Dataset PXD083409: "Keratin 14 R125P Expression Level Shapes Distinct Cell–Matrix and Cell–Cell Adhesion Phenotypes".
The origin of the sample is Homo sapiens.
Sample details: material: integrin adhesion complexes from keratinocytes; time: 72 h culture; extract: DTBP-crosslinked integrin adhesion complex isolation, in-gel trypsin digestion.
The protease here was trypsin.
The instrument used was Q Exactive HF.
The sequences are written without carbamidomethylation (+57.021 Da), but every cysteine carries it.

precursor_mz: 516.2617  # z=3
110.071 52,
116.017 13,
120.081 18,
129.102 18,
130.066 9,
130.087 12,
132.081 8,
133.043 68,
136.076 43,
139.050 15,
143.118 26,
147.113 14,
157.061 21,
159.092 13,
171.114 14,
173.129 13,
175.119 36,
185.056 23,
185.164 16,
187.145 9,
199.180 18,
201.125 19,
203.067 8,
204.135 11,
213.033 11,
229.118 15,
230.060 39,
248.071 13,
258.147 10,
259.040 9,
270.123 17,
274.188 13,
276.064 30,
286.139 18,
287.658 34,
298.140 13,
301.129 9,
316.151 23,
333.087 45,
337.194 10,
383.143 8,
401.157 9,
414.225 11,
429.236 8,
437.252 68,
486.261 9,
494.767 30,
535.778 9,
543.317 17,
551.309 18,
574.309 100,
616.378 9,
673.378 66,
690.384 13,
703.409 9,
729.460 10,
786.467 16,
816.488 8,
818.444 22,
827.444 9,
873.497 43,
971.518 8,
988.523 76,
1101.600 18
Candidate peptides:
1. CDGLIDSLVHYVR [0.99]
PTMs: only the fixed ones
Chemical formula: C67H107N19O21S
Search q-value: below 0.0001
Protein match: Plakophilin-2 (PKP2, Q99959)
Location: 579-591
Taxon: Homo sapiens
Neutral mass: 1545.763 Da
Residues the ladder does not order: C1-D2
Peak identities:
  574.309 y4+
  988.523 y8+
  437.252 y3+
  133.043 a1+
  673.378 y5+
  110.071 immonium H
  333.087 b3+
  873.497 y7+
  136.076 immonium Y
  175.119 y1+
  287.658 y4++
  276.064 b2+
  494.767 y8++
  143.118 int GL-CO
  316.151 int IDS
  185.056 int DS-H2O
  201.125 int SL
  1101.600 y9+
  551.309 y9++
  286.139 int DGL
  786.467 y6+
  229.118 int ID
  171.114 int GL
  298.140 int IDS-H2O
  274.188 y2+
  248.071 a2+
  173.129 int SL-CO
  337.194 y5++
  301.129 int HY
  429.236 int LIDS
  203.067 int DS